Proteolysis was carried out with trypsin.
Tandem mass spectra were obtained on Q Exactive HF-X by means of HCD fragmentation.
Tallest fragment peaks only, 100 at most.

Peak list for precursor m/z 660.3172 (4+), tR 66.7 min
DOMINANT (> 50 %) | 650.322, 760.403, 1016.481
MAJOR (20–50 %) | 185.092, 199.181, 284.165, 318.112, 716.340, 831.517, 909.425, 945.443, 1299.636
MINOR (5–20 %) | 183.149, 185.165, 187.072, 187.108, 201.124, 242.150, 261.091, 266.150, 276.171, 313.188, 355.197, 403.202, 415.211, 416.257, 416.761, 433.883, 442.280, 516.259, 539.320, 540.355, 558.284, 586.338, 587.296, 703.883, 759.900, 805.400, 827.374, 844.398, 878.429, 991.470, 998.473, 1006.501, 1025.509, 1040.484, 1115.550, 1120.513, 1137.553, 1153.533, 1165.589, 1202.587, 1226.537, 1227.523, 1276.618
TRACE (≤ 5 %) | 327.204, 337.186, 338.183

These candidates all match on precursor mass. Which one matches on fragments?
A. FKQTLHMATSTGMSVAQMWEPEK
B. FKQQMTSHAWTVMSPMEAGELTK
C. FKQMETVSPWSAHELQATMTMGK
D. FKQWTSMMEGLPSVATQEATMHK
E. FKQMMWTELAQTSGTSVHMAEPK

D = FKQWTSMMEGLPSVATQEATMHK. b and y ions matched to peaks: 2 for A, 2 for B, 2 for C, 16 for D and 2 for E.

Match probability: 0.99
Peaks accounted for: PS internal 185.09 | EG internal 187.07 | SV internal 187.11 | ME internal 261.09 | b2 276.17 | MEG internal 318.11 | GLPS internal 355.20 | y3 415.21 | y12^3 433.88 | y4 516.26 | y10^2 558.28 | y5 587.30 | y12^2 650.32 | y6 716.34 | y7-17 827.37 | y7 844.40 | b7 909.43 | y8 945.44 | y9-18 998.47 | y9 1016.48 | y10 1115.55 | y11 1202.59 | b10 1226.54 | y12 1299.64